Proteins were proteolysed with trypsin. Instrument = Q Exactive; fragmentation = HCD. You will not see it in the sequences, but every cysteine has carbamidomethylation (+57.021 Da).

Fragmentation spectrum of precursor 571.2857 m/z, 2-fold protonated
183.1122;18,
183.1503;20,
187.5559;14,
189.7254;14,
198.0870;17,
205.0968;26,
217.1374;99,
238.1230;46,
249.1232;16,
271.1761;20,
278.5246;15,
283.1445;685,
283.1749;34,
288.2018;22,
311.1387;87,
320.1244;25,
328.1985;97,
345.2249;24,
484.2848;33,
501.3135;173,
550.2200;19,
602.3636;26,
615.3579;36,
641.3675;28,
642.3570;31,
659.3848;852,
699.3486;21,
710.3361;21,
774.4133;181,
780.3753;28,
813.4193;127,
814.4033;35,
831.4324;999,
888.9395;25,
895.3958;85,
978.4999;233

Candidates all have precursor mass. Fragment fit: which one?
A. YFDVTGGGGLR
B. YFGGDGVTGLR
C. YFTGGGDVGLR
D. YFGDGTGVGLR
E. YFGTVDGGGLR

(D)

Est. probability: 0.99
Interpreted peaks: 205.0968 int. FG; 271.1761 y2-NH3; 283.1445 a2; 288.2018 y2; 311.1387 b2; 320.1244 int. FGD; 328.1985 y3-NH3; 345.2249 y3; 484.2848 y5-NH3; 501.3135 y5; 602.3636 y6; 641.3675 y7-H2O; 642.3570 y7-NH3; 659.3848 y7; 774.4133 y8; 813.4193 y9-H2O; 814.4033 y9-NH3; 831.4324 y9; 978.4999 y10